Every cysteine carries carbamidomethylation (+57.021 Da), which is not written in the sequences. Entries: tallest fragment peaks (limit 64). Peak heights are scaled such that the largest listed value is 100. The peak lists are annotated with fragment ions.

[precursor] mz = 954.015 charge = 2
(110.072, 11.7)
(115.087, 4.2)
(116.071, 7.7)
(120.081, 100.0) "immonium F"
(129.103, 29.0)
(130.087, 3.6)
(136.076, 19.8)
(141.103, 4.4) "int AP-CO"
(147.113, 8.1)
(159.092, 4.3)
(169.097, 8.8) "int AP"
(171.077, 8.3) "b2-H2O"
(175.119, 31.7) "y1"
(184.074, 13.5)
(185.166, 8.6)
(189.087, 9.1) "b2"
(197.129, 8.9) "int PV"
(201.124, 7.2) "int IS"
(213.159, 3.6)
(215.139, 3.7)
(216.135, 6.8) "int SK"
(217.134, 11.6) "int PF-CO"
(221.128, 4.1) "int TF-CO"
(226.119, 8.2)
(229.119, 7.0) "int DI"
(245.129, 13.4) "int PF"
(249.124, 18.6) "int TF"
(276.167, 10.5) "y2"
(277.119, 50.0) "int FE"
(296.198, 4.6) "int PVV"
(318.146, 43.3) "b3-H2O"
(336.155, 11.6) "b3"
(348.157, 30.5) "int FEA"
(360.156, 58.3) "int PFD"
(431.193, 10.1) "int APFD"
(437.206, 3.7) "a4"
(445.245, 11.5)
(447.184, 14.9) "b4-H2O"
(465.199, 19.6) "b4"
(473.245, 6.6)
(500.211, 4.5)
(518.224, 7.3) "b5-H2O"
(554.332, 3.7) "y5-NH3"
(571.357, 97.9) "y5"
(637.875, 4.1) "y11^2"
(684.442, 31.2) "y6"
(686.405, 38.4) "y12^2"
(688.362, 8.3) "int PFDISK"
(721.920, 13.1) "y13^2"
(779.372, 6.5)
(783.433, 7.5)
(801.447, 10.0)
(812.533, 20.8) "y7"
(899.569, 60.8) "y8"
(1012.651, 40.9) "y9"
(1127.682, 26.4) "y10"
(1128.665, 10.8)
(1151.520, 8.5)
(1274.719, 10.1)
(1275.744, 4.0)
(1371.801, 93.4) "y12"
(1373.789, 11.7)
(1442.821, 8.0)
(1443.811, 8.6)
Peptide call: STFEAPFDISKIPVVTR
Posterior probability: 99%
Modifications: none | Formula: C88H139N21O26 | Cleavages seen: 13 of 16 | Protein: Coatomer subunit gamma (NCU01992, Q7SFN9) | Position in protein: 590-606 | Neutral mass: 1906.015 Da | Stretches of unproven order: S1-T2, P13-V15

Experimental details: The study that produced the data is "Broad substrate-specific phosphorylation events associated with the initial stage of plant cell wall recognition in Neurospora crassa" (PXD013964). Organism of origin: Neurospora crassa. Sample details: strain: FGSC 2489; genotype: wild type; medium: Vogel's salts, pre-grown on 2% sucrose; treatment: D-galacturonic acid + L-rhamnose; dose: 1 mM each; time: 2 minute. Proteins were cut into peptides with trypsin. Mass spectrometer: Q Exactive.